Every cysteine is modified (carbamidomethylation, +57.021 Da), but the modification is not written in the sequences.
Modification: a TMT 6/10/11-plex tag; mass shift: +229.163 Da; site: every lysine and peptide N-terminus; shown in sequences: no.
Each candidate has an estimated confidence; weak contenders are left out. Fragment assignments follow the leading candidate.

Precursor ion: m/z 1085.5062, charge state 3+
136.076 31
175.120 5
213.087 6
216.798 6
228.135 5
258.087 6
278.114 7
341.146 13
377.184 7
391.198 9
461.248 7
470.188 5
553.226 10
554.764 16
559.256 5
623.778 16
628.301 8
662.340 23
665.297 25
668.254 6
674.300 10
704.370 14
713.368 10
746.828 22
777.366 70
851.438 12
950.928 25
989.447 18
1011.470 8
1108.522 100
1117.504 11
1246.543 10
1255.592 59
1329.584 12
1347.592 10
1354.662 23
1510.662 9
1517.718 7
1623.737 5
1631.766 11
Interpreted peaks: 175.120 [y1] | 461.248 [y4] | 704.370 [y7] | 851.438 [y8] | 1011.470 [y9] | 1108.522 [y10] | 554.764 [y10++] | 1255.592 [y11] | 628.301 [y11++] | 1354.662 [y12] | 1517.718 [y13] | 1631.766 [y14] | 662.340 [b4] | 777.366 [b5] | 989.447 [b7] | 1117.504 [b8] | 1246.543 [b9] | 1347.592 [b10] | 1510.662 [b11] | 1623.737 [b12] | 713.368 [b5-CH4SO] | 1329.584 [b10-H2O] | 213.087 [int DP] | 228.135 [int IN] | 278.114 [int NY] | 341.146 [int PDQ] | 377.184 [int NYV] | 391.198 [int YIN] | 470.188 [int PDQE] | 136.076 [immonium Y]
Best candidate: EM[Oxidation]GVDPDQETYINYVFPCFGSVQSAR
P(correct): 99%
Molecular formula: C140[13C]4H213N34[15N]O47S2
Calculated mass: 3253.4899 Da
Error: +2.1 ppm
Measured neutral mass: 3253.497 Da

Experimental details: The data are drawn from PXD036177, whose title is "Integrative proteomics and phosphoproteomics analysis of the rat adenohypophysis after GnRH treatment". Taxon: Rattus norvegicus. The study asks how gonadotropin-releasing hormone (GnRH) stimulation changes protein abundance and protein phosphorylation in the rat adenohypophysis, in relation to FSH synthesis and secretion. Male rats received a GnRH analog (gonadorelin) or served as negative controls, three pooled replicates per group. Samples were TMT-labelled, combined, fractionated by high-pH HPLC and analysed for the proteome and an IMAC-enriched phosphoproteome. Sample details: material: adenohypophysis; multiplexed conditions: negative control and GnRH (gonadorelin) treated. Proteolytic enzyme: trypsin. The spectra come from Q Exactive HF, and fragmentation was by HCD.